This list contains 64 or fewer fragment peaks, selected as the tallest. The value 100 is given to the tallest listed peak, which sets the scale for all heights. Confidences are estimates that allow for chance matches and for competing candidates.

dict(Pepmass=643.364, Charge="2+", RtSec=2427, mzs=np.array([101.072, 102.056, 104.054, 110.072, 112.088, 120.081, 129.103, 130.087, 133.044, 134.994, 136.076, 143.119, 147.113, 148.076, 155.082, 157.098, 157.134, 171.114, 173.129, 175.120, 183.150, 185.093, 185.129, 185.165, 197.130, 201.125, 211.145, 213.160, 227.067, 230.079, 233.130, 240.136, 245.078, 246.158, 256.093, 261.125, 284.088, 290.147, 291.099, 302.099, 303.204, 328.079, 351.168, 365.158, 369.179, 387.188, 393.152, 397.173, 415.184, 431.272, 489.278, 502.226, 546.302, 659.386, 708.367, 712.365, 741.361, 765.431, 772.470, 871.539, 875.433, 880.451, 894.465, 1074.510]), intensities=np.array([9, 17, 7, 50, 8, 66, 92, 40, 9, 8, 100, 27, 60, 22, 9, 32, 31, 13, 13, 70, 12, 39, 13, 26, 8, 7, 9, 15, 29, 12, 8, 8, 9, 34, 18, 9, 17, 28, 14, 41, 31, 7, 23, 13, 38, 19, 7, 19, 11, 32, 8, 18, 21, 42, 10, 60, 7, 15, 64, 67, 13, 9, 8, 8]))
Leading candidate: EDGIVLIDQKR, 0.99
Modified residues: none
Elemental formula: C55H96N16O19
Calculated monoisotopic mass: 1284.7038 Da
Explained intensity: 30%
Protein: Nitrite oxidoreductase subunit B (narH, Q1PZD5)
Order taken from the database: E1-D2, Q9-K10
Peak identities:
immonium Q 101.072
a1 102.056
immonium R-17 112.088
y1 175.120
b2-18 227.067
b2 245.078
b3-18 284.088
b3 302.099
a4 387.188
b4-18 397.173
b4 415.184
y3 431.272
y4 546.302
y5 659.386
y6 772.470
y7 871.539

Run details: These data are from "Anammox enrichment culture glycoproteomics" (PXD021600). The study's record names Candidatus Kuenenia stuttgartensis and Candidatus Brocadia sapporoensis. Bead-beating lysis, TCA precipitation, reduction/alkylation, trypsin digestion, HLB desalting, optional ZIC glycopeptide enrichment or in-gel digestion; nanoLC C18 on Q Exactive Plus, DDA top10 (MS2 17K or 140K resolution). The protein sample was treated with trypsin for digestion. Fragment ions were generated by HCD.